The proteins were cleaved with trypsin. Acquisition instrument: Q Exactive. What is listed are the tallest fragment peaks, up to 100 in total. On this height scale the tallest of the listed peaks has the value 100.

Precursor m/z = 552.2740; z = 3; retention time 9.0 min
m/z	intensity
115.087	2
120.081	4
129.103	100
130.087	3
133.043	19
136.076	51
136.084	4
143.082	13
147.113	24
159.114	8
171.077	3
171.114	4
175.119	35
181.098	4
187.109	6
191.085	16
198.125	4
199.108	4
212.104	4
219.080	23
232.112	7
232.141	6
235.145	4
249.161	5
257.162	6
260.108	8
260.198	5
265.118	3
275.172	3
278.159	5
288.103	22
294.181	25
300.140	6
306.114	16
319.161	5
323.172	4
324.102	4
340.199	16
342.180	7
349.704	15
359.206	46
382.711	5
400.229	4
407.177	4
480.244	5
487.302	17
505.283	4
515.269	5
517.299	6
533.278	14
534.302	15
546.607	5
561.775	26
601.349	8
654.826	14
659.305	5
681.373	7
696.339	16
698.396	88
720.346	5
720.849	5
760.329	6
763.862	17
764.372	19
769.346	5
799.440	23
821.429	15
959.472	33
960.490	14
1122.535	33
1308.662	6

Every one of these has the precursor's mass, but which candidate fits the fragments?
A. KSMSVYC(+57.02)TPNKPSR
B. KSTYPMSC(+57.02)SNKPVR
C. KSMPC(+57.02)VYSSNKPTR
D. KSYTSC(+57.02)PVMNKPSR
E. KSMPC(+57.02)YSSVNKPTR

KSMSVYC(+57.02)TPNKPSR (A).

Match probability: 0.99
Annotation: 133.043 (C(cam) immonium); 136.076 (Y immonium); 159.114 (int(SV-CO)); 175.119 (y1); 187.109 (int(SV)); 191.085 (int(SM-CO)); 198.125 (b2-H2O); 199.108 (b2-NH3); 212.104 (int(PN)); 219.080 (int(SM)); 235.145 (y4-H2O++); 288.103 (int(SMS-H2O)); 306.114 (int(SMS)); 324.102 (int(YC(+57.02))); 340.199 (int(PNK)); 342.180 (y3-NH3); 349.704 (y6++); 359.206 (y3); 400.229 (y7++); 480.244 (y8++); 487.302 (y4); 505.283 (a5); 515.269 (b5-H2O); 533.278 (b5); 546.607 (p-NH3+++); 561.775 (y9++); 601.349 (y5); 654.826 (y11++); 681.373 (y6-NH3); 696.339 (b6); 698.396 (y6); 720.346 (y12++); 720.849 (y12++ iso1); 763.862 (y13++); 799.440 (y7); 959.472 (y8); 1122.535 (y9); 1308.662 (y11)